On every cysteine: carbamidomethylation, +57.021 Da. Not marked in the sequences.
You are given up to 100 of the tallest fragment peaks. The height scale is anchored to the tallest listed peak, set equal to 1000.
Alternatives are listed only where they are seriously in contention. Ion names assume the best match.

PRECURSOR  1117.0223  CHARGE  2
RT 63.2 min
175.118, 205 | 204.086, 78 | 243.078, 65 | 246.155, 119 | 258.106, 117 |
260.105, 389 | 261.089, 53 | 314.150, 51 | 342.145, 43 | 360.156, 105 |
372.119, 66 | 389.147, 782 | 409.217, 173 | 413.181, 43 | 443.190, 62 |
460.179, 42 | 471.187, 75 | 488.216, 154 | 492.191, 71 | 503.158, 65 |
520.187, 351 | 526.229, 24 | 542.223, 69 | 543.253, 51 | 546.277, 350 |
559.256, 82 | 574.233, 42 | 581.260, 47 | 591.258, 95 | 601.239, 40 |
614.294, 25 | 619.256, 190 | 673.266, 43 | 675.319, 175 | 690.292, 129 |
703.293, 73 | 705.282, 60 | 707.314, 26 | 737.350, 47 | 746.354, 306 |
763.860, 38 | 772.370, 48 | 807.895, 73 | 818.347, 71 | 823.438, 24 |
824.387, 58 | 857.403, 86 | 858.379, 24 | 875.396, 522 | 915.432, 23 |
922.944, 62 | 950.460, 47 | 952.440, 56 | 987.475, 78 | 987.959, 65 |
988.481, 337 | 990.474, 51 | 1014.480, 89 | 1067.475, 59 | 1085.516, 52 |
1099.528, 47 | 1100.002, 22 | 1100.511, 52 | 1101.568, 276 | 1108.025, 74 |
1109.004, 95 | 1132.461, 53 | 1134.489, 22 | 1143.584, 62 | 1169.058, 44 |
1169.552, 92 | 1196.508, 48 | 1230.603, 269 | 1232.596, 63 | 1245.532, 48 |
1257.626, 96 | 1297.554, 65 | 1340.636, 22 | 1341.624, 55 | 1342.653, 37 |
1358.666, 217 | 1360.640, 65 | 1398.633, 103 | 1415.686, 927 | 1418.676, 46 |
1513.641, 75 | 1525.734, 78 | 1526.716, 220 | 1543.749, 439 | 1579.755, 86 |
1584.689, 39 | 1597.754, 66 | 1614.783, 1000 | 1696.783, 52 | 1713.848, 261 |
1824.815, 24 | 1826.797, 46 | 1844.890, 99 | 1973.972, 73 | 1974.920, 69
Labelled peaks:
- 175.118: y1+
- 246.155: y2+
- 409.217: y3+
- 546.277: y4+
- 675.319: y5+
- 746.354: y6+
- 875.396: y7+
- 988.481: y8+
- 1101.568: y9+
- 1230.603: y10+
- 1415.686: y12+
- 1543.749: y13+
- 772.370: y13++
- 1614.783: y14+
- 807.895: y14++
- 1713.848: y15+
- 1844.890: y16+
- 922.944: y16++
- 987.475: y17++
- 260.105: b2+
- 389.147: b3+
- 520.187: b4+
- 619.256: b5+
- 690.292: b6+
- 818.347: b7+
- 1132.461: b10+
- 1824.815: b16+
- 858.379: y7-NH3+
- 1525.734: y13-H2O+
- 1526.716: y13-NH3+
- 763.860: y13-NH3++
- 1597.754: y14-NH3+
- 243.078: b2-NH3+
- 372.119: b3-NH3+
- 503.158: b4-NH3+
- 601.239: b5-H2O+
- 673.266: b6-NH3+
- 1340.636: b12-H2O+
- 1341.624: b12-NH3+
- 492.191: a4+
- 591.258: a5+
- 258.106: internal QE
- 261.089: internal EM
- 342.145: internal EMV-H2O
- 360.156: internal EMV
- 443.190: internal QGQE
- 488.216: internal QEMV
Candidate sequences: {"MQEMVAQGQELIEAEHYAR": "99%"}
Modifications: none
Monoisotopic mass: 2232.0303 Da
Bonds covered: 16 of 18

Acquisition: Organism of origin: Nasonia vitripennis. The proteins had been digested by trypsin. These spectra were measured on Q Exactive HF.